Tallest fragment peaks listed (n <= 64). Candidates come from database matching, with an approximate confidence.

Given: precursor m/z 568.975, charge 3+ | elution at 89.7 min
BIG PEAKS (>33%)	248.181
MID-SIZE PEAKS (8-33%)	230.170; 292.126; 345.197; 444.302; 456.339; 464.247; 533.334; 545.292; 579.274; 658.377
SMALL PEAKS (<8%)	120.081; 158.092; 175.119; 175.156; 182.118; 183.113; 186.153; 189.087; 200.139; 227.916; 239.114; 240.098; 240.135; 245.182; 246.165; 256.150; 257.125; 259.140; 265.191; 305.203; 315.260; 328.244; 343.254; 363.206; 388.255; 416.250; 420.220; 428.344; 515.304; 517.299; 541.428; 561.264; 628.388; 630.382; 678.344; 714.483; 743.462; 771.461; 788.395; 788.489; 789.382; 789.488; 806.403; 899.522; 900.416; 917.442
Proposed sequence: (tmt)-WELLQQVDTSTR, very high, 99%
Modified residues: a TMT 6/10/11-plex tag on the N-terminus; Chemical formula: C72[13C]4H122N19[15N]O24; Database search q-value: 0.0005; Source protein: Keratin, type II cytoskeletal 1 (KRT1, P04264); Protein positions: 212-223
What each peak is:
m/z 158.092: y1-NH3
m/z 175.119: y1
m/z 230.170: cleaved tag
m/z 259.140: y2-NH3
m/z 388.255: a1
m/z 416.250: b1
m/z 464.247: y4
m/z 517.299: a2
m/z 545.292: b2
m/z 561.264: y5-H2O
m/z 579.274: y5
m/z 630.382: a3
m/z 658.377: b3
m/z 678.344: y6
m/z 743.462: a4
m/z 771.461: b4
m/z 788.395: y7-H2O
m/z 789.382: y7-NH3
m/z 806.403: y7
m/z 899.522: b5
m/z 917.442: y8-NH3

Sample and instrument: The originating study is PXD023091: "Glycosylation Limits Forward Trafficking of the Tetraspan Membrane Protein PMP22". Material from Homo sapiens was analysed. Experimental condition: strain: HEK293; material: cell lysate; treatment: anti-myc co-immunoprecipitation (PMP22 bait); extract: anti-myc immunoprecipitate; method: TMT 6-plex, MudPIT LC-MS/MS. Enzymatic digestion was performed using trypsin. Fragmented using HCD.